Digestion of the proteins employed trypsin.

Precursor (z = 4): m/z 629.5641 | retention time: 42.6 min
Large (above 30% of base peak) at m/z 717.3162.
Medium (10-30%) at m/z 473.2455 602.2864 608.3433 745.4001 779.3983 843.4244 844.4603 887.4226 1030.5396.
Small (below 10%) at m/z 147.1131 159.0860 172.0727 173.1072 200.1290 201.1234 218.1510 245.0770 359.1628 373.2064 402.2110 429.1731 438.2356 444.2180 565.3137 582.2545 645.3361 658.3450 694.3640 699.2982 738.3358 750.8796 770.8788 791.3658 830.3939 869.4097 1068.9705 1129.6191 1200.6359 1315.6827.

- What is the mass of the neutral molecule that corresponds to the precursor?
  (m/z − 1.00728) × 4 = 2514.227 Da.

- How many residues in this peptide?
  Residues: 25.

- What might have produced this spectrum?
  RGSTAEDLGAGNADAVWVHGLGYAK
Match probability: 0.99
Not ruled out: none found

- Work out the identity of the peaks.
  b7+ 717.3162
y9+ 1030.5396
b9+ 887.4226
y7+ 745.4001
y17++ 843.4244
y8+ 844.4603
y15++ 779.3983
b5+ 473.2455
y6+ 608.3433
b6+ 602.2864
y12++ 658.3450
y10+ 1129.6191
y12+ 1315.6827
b9++ 444.2180
y4+ 438.2356
b9-H2O+ 869.4097
b8+ 830.3939
y14++ 750.8796
b7++ 359.1628
b7-H2O+ 699.2982
y11+ 1200.6359
b4+ 402.2110
y7++ 373.2064
y2-NH3+ 201.1234
y1+ 147.1131
y10++ 565.3137
y2+ 218.1510
int. ED 245.0770
int. GN 172.0727
y15-NH3++ 770.8788

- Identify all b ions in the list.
  b4, b5, b6, b7, b8 and b9.

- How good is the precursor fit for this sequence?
  The calculated m/z comes out at 629.5636, for an error of +0.9 ppm.